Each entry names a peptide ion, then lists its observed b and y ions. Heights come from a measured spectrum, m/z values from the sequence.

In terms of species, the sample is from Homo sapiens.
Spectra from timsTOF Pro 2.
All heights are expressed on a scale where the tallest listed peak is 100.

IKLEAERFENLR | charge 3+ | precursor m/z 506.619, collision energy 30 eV
242.186	3	b(2)
288.203	5	y(2)
355.270	2	b(3)
402.246	15	y(3)
417.733	19	y(6)^2
482.254	10	y(7)^2
517.773	44	y(8)^2
531.289	5	y(4)
582.294	40	y(9)^2
638.836	100	y(10)^2
672.370	9	b(11)^2
678.357	14	y(5)
702.883	16	y(11)^2

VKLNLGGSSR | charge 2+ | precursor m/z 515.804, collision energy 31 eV
228.171	46	b(2)
262.151	36	y(2)
341.255	100	b(3)
406.204	53	y(4)
463.226	36	y(5)
568.382	33	b(5)
576.310	65	y(6)
690.353	87	y(7)
803.437	77	y(8)
931.532	22	y(9)

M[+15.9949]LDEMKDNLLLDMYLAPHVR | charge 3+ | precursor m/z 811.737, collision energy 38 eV
254.653	37	y(4)^2
261.127	46	b(2)
376.154	52	b(3)
411.246	98	y(3)
497.204	55	b(8)^2
505.196	22	b(4)
508.299	100	y(4)
551.279	24	y(9)^2
553.746	89	b(9)^2
579.336	65	y(5)
607.821	47	y(10)^2
610.289	64	b(10)^2
636.237	39	b(5)
666.831	25	b(11)^2
692.420	93	y(6)
724.344	32	b(12)^2
789.864	46	b(13)^2
855.484	80	y(7)
879.359	71	b(7)
965.008	23	y(16)^2
986.524	27	y(8)
993.402	12	b(8)
1101.551	22	y(9)
1106.486	45	b(9)
1214.635	34	y(10)
1219.570	23	b(10)
1447.681	12	b(12)

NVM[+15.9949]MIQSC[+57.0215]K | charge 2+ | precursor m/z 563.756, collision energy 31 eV
307.143	38	y(2)
361.154	76	b(3)
394.175	15	y(3)
522.234	44	y(4)
605.279	100	b(5)
635.318	38	y(5)
766.359	81	y(6)
913.394	79	y(7)

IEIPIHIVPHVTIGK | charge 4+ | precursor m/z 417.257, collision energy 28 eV
327.700	100	y(6)^2
418.266	85	y(4)
517.334	77	y(5)
703.414	44	b(6)
751.446	19	y(7)
816.498	32	b(7)
850.515	16	y(8)

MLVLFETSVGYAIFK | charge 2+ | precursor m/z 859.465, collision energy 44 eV
344.200	22	b(3)
407.265	9	y(3)
457.284	20	b(4)
478.302	23	y(4)
641.366	11	y(5)
698.387	47	y(6)
797.456	100	y(7)
834.443	9	b(7)
884.488	50	y(8)
985.535	10	y(9)
1114.578	50	y(10)
1261.646	9	y(11)
1374.730	19	y(12)

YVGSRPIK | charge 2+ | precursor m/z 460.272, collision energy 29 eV
263.139	10	b(2)
357.250	45	y(3)
563.294	28	b(5)
600.383	34	y(5)
657.404	100	y(6)
660.346	6	b(6)
756.473	42	y(7)
773.430	19	b(7)

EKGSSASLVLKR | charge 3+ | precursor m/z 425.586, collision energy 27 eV
258.145	5	b(2)
303.214	12	y(2)
314.729	5	y(5)^2
358.245	2	y(6)^2
393.763	2	y(7)^2
416.298	45	y(3)
480.795	10	y(9)^2
489.230	6	b(5)
509.306	5	y(10)^2
515.366	100	y(4)
560.267	11	b(6)
573.354	5	y(11)^2
628.450	28	y(5)
647.299	8	b(7)
715.482	21	y(6)
786.520	11	y(7)
873.552	8	y(8)
960.584	7	y(9)
1017.605	10	y(10)

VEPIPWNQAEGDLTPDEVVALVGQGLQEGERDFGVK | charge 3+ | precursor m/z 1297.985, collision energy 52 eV
439.255	43	b(4)
565.298	100	y(5)
964.489	43	b(8)
1164.564	63	y(10)
1364.693	85	y(26)^2
1449.701	18	b(13)

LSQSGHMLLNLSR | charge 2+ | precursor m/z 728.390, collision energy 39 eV
262.151	9	y(2)
329.182	100	b(3)
375.235	21	y(3)
489.278	43	y(4)
602.362	60	y(5)
610.294	21	b(6)
715.446	44	y(6)
741.335	83	b(7)
846.487	57	y(7)
854.419	50	b(8)
983.545	8	y(8)
1040.567	24	y(9)
1081.546	10	b(10)
1127.599	42	y(10)
1255.658	48	y(11)
1342.690	46	y(12)

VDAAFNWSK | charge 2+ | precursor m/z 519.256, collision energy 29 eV
534.267	100	y(4)
681.336	55	y(5)
752.373	61	y(6)
823.410	68	y(7)
938.437	13	y(8)

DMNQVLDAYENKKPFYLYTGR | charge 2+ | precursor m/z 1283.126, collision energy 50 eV
489.176	93	b(4)
588.245	48	b(5)
701.329	100	b(6)
772.399	24	y(6)
816.356	46	b(7)
1016.520	22	y(8)
1144.615	46	y(9)
1549.732	93	b(13)

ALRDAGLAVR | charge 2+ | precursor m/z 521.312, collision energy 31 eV
341.230	12	b(3)
345.224	30	y(3)
456.257	44	b(4)
458.309	25	y(4)
515.330	87	y(5)
584.315	38	b(6)
586.367	100	y(6)
697.399	83	b(7)
701.394	80	y(7)
768.436	58	b(8)
867.505	68	b(9)

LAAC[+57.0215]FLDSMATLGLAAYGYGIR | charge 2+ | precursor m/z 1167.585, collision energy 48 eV
288.203	33	y(2)
345.224	28	y(3)
416.196	36	b(4)
508.288	32	y(4)
563.265	34	b(5)
565.309	56	y(5)
676.349	24	b(6)
728.373	33	y(6)
791.376	28	b(7)
799.410	32	y(7)
870.447	15	y(8)
878.408	22	b(8)
983.531	20	y(9)
1009.448	23	b(9)
1040.552	100	y(10)
1080.485	21	b(10)
1153.636	53	y(11)
1181.533	11	b(11)
1254.684	62	y(12)
1294.617	5	b(12)
1325.721	26	y(13)
1351.638	27	b(13)
1456.762	4	y(14)
1464.723	5	b(14)
1535.760	15	b(15)
1543.794	11	y(15)
1606.797	10	b(16)
1658.821	27	y(16)